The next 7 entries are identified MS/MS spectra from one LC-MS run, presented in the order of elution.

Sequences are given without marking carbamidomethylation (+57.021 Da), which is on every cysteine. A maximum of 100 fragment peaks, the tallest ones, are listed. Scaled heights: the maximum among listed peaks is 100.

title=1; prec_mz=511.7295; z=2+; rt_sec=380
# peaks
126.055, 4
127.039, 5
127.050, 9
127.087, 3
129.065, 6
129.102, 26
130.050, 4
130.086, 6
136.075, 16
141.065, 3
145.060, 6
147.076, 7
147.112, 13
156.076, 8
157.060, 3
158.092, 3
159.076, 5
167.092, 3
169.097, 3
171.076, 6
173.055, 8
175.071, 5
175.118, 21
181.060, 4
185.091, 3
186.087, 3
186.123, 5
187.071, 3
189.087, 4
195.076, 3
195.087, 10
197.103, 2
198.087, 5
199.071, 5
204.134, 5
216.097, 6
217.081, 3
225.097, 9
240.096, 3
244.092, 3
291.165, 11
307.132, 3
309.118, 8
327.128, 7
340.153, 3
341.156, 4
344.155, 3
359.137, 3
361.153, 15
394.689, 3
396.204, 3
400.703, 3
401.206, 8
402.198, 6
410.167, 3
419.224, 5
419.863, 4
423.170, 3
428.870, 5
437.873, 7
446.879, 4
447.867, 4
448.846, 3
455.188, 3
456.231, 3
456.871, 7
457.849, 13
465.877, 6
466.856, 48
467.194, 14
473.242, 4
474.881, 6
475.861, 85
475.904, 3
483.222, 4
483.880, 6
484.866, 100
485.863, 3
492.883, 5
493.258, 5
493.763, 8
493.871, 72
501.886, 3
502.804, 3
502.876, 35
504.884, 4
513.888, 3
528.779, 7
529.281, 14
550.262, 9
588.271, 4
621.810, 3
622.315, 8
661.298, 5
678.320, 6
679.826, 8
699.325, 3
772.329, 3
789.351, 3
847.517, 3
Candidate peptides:
- ESQQMQSGK	highly likely, 90%
PTMs: none
Share of listed intensity explained: 14%
Backbone bonds with an ion: 7 of 8
Fragment ions:
m/z 129.102: y(1)-H2O
m/z 147.112: y(1)
m/z 291.165: y(3)
m/z 550.262: y(5)
m/z 327.128: b(3)-H2O
m/z 130.086: y(1)-NH3
m/z 402.198: y(4)-NH3
m/z 678.320: y(6)
m/z 661.298: y(6)-NH3
m/z 204.134: y(2)
m/z 186.123: y(2)-H2O
m/z 199.071: b(2)-H2O
m/z 419.224: y(4)
m/z 189.087: a(2)
m/z 217.081: b(2)
m/z 789.351: y(7)-NH3
m/z 394.689: y(7)-H2O^2
m/z 455.188: b(4)-H2O

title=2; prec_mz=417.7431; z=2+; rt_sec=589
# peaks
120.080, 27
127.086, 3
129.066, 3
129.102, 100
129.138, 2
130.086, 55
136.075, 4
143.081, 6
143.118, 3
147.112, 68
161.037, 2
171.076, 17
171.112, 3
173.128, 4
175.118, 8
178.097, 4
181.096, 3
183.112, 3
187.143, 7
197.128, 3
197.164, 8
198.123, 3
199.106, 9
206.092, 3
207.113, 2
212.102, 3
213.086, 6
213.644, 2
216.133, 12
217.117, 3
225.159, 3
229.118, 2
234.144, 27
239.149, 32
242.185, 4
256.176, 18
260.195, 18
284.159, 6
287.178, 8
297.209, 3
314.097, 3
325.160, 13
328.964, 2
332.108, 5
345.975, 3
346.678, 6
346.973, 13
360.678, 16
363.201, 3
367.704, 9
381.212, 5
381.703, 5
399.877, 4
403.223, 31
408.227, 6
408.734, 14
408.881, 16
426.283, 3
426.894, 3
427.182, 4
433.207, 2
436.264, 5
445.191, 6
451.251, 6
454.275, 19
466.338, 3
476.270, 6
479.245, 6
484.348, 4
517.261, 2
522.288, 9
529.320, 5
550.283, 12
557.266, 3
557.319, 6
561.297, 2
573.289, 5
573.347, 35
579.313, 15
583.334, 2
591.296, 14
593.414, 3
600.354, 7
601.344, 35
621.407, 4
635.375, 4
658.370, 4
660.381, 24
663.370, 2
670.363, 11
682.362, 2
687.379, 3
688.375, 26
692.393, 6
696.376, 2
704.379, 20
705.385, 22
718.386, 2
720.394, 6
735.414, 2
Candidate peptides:
- VRPTFSK	almost certain, 98%
PTMs: none
Share of listed intensity explained: 54%
Backbone bonds with an ion: 5 of 6
Organism: Mus musculus
Fragment ions:
m/z 129.102: y(1)-H2O
m/z 147.112: y(1)
m/z 130.086: y(1)-NH3
m/z 601.344: b(5)
m/z 573.347: a(5)
m/z 239.149: b(2)-NH3
m/z 120.080: imm(F)
m/z 234.144: y(2)
m/z 688.375: b(6)
m/z 660.381: a(6)
m/z 454.275: b(4)
m/z 256.176: b(2)
m/z 579.313: y(5)
m/z 408.734: precursor-H2O^2
m/z 216.133: y(2)-H2O
m/z 670.363: b(6)-H2O
m/z 436.264: b(4)-H2O
m/z 381.212: y(3)
m/z 363.201: y(3)-H2O
m/z 217.117: y(2)-NH3
m/z 426.283: a(4)
m/z 561.297: y(5)-H2O
m/z 433.207: int PTFS
m/z 735.414: y(6)
m/z 718.386: y(6)-NH3
m/z 583.334: b(5)-H2O

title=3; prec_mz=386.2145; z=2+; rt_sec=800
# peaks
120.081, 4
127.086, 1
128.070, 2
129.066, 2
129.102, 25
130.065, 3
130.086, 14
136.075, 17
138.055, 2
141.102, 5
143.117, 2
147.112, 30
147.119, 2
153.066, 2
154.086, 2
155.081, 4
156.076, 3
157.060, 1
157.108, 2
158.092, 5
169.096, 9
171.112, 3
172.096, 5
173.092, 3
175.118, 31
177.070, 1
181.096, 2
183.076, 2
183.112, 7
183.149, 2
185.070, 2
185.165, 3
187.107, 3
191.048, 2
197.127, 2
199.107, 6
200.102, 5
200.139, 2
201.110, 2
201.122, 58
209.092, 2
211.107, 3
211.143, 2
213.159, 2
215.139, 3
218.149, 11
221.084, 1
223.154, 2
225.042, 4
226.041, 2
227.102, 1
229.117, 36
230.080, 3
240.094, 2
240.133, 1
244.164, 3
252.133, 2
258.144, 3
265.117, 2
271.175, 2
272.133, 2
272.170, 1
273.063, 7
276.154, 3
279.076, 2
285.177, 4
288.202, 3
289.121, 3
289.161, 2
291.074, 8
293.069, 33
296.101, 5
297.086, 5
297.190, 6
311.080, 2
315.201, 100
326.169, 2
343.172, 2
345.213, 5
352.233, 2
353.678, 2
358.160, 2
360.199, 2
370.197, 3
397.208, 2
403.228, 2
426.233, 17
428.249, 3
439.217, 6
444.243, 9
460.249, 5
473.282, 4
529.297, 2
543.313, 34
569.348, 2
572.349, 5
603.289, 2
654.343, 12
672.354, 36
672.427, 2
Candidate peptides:
- VEVEPAK	almost certain, 99%
PTMs: none
Share of listed intensity explained: 61%
Backbone bonds with an ion: 6 of 6
Organism: Mus musculus
Fragment ions:
m/z 315.201: y(3)
m/z 201.122: a(2)
m/z 672.354: y(6)
m/z 229.117: b(2)
m/z 543.313: y(5)
m/z 147.112: y(1)
m/z 129.102: y(1)-H2O
m/z 426.233: y(4)-H2O
m/z 130.086: y(1)-NH3
m/z 654.343: y(6)-H2O
m/z 218.149: y(2)
m/z 444.243: y(4)
m/z 169.096: int PA
m/z 439.217: b(4)-H2O
m/z 297.190: y(3)-H2O
m/z 199.107: int EP-CO
m/z 141.102: int PA-CO
m/z 211.107: b(2)-H2O
m/z 200.139: y(2)-H2O
m/z 209.092: int EP-H2O
m/z 358.160: int EVE
m/z 397.208: int VEPA
m/z 326.169: int VEP
m/z 227.102: int EP

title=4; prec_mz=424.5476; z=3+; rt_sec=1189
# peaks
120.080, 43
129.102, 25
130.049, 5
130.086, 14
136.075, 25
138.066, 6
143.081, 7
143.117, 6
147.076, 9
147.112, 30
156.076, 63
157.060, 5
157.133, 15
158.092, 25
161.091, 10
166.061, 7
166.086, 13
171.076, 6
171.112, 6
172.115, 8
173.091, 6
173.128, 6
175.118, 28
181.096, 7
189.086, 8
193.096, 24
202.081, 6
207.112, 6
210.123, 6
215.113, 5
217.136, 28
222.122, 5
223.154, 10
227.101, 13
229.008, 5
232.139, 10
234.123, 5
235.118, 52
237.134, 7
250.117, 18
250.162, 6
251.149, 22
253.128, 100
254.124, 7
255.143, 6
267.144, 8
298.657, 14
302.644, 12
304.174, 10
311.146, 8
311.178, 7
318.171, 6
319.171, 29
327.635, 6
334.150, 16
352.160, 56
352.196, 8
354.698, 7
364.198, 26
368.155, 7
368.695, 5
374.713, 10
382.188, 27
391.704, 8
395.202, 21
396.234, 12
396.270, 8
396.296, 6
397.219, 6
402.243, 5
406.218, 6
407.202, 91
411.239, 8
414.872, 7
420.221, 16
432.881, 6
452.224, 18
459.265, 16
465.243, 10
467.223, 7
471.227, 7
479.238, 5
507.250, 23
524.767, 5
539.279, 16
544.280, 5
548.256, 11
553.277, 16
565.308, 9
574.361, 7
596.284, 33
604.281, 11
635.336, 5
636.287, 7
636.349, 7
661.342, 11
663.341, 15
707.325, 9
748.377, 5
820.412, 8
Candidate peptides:
- SNLHIAESTSGR	highly likely, 90%
PTMs: none
Share of listed intensity explained: 14%
Backbone bonds with an ion: 10 of 11
Organism: Mus musculus
Fragment ions:
m/z 319.171: y(3)
m/z 175.118: y(1)
m/z 158.092: y(1)-NH3
m/z 507.250: y(5)
m/z 452.224: b(4)
m/z 420.221: y(4)
m/z 232.139: y(2)
m/z 707.325: y(7)
m/z 565.308: b(5)
m/z 820.412: y(8)
m/z 636.287: y(6)
m/z 636.349: b(6)
m/z 202.081: b(2)
m/z 479.238: y(9)^2
m/z 215.113: y(2)-NH3

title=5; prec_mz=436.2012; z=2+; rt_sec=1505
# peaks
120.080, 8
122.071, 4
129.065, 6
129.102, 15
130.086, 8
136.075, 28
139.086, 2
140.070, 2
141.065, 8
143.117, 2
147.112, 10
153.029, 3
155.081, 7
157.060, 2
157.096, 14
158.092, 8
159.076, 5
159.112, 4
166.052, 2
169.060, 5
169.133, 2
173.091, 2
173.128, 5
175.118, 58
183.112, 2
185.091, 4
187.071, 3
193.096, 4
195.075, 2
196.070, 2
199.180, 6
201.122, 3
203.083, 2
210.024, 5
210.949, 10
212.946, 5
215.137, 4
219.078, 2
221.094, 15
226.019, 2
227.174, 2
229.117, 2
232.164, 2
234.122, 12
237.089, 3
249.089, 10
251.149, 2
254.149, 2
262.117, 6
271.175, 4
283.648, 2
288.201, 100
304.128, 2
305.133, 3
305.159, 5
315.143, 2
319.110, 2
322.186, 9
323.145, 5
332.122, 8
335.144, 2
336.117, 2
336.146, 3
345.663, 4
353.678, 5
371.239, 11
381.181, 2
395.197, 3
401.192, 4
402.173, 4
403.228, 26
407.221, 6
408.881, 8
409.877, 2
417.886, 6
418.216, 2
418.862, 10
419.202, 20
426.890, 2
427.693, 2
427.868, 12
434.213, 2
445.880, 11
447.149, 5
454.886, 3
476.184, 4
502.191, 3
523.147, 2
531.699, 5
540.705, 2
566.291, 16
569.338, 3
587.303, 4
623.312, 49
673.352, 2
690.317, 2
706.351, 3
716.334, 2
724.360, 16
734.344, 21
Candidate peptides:
- M(ox)TGYDIR	almost certain, 99%
PTMs: oxidation on M1
Share of listed intensity explained: 48%
Backbone bonds with an ion: 6 of 6
Organism: Mus musculus
Fragment ions:
m/z 288.201: y(2)
m/z 175.118: y(1)
m/z 623.312: y(5)
m/z 136.075: imm(Y)
m/z 403.228: y(3)
m/z 724.360: y(6)
m/z 566.291: y(4)
m/z 221.094: a(2)
m/z 249.089: b(2)
m/z 141.065: int TG-H2O
m/z 158.092: y(1)-NH3
m/z 353.678: y(6)-H2O^2
m/z 159.076: int TG
m/z 271.175: y(2)-NH3
m/z 185.091: b(2)-CH4SO
m/z 201.122: int DI-CO
m/z 706.351: y(6)-H2O
m/z 283.648: y(4)^2
m/z 336.117: int GYD
m/z 229.117: int DI

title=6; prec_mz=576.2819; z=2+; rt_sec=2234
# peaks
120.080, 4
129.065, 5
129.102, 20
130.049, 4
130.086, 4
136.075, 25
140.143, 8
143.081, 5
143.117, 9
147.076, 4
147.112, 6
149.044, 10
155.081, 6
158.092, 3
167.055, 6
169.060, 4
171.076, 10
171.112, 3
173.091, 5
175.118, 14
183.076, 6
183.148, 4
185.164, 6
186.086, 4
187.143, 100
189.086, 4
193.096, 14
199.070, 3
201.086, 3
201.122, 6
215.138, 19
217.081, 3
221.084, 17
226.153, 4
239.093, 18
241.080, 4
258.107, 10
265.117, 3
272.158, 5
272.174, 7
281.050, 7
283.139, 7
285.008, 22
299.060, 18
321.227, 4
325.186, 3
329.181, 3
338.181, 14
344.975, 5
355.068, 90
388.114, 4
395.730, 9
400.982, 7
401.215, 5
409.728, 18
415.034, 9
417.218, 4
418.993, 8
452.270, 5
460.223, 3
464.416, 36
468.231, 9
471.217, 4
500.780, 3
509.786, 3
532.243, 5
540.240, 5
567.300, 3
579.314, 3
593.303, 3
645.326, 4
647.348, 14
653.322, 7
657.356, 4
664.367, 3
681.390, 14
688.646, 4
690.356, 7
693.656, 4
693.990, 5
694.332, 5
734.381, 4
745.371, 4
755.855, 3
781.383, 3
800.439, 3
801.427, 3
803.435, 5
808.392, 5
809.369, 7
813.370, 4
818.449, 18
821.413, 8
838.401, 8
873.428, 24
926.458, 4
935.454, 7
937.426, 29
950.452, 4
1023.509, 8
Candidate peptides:
- TLGADDTM(ox)LAK	almost certain, 99%
PTMs: oxidation on M8
Share of listed intensity explained: 24%
Backbone bonds with an ion: 5 of 10
Organism: Mus musculus
Fragment ions:
m/z 187.143: a(2)
m/z 937.426: y(9)
m/z 873.428: y(9)-CH4SO
m/z 129.102: y(1)-H2O
m/z 215.138: b(2)
m/z 809.369: y(7)
m/z 147.112: y(1)
m/z 201.122: y(2)-NH3
m/z 272.158: b(3)
m/z 745.371: y(7)-CH4SO
m/z 130.086: y(1)-NH3
m/z 579.314: y(5)
m/z 325.186: b(4)-H2O

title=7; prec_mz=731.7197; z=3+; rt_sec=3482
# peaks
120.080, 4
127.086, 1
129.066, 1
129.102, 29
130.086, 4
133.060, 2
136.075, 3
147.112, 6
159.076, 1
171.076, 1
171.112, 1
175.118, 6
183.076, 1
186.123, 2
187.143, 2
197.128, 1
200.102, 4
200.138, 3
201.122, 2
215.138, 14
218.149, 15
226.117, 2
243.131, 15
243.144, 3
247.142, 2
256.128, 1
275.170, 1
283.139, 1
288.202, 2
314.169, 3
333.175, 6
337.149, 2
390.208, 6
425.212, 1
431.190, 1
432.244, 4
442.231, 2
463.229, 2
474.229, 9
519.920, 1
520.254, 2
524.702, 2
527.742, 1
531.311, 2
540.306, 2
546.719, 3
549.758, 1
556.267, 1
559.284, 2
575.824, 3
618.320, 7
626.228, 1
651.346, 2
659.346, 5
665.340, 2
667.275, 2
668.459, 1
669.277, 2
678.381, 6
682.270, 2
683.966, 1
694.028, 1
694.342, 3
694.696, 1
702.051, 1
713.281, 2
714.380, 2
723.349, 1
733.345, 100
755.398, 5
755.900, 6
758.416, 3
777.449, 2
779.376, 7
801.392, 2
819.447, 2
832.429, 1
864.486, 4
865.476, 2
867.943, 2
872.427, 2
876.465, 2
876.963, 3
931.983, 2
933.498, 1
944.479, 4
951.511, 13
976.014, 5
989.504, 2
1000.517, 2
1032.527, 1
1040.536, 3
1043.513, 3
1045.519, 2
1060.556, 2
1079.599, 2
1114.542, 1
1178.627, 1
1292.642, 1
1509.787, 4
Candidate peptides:
- IEAQNKPFDAKSSVFVVDAK	almost certain, 99%
PTMs: none
Share of listed intensity explained: 44%
Backbone bonds with an ion: 17 of 19
Fragment ions:
m/z 129.102: y(1)-H2O
m/z 218.149: y(2)
m/z 243.131: b(2)
m/z 215.138: a(2)
m/z 951.511: y(9)
m/z 147.112: y(1)
m/z 755.900: y(14)^2 M+1
m/z 678.381: y(6)
m/z 333.175: y(3)
m/z 976.014: y(18)^2
m/z 755.398: y(14)^2
m/z 120.080: imm(F)
m/z 432.244: y(4)
m/z 1509.787: y(14)
m/z 864.486: y(8)
m/z 130.086: y(1)-NH3
m/z 200.138: y(2)-H2O
m/z 1043.513: b(9)
m/z 314.169: b(3)
m/z 876.963: y(16)^2 M+1
m/z 575.824: y(11)^2
m/z 1040.536: y(19)^2
m/z 559.284: int PFDAK
m/z 442.231: b(4)
m/z 531.311: y(5)
m/z 819.447: y(15)^2
m/z 876.465: y(16)^2
m/z 665.340: b(12)^2
m/z 931.983: y(17)-NH3^2
m/z 201.122: y(2)-NH3
m/z 777.449: y(7)
m/z 1079.599: y(10)
m/z 540.306: y(10)^2
m/z 1114.542: b(10)
m/z 933.498: y(9)-H2O
m/z 431.190: int PFDA
m/z 694.028: y(19)^3
m/z 556.267: b(5)

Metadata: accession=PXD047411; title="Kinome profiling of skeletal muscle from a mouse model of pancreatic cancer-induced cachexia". The sample was sourced from Mus musculus. The proteins were cleaved with trypsin. Spectra were acquired by HCD fragmentation; the instrument was Q Exactive HF.